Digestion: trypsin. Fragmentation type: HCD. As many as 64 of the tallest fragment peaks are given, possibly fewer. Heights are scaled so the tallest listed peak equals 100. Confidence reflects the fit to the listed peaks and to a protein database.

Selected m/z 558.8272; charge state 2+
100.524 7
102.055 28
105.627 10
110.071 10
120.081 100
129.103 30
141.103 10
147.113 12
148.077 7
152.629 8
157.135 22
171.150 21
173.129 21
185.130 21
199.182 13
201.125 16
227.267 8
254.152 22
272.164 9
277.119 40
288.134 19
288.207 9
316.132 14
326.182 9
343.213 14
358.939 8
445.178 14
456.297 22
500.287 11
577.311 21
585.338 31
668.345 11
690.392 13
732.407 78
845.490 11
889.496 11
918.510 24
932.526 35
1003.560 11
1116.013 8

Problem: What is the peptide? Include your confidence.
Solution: LASIFELPAR
Chance of being right: 99%

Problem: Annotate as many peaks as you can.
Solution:
imm(E): 102.06
imm(F): 120.08
a2: 157.14
int(SI-CO): 173.13
b2: 185.13
int(SI): 201.13
b3-H2O: 254.15
b3: 272.16
int(FE): 277.12
y3-NH3: 326.18
y3: 343.21
y4: 456.30
y5: 585.34
y6: 732.41
y7: 845.49
y8: 932.53
y9: 1003.56

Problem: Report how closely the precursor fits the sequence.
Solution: Taking 558.8242 as the calculated m/z, the error equals +5.3 ppm.

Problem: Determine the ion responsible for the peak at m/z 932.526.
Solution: At m/z 932.526: y8, corresponding to the last 8 residues (SIFELPAR), charge 1+.

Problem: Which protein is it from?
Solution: Alpha-ketoglutarate dehydrogenase subunit 4, mitochondrial (YMR31, P19955), residues 94 to 103.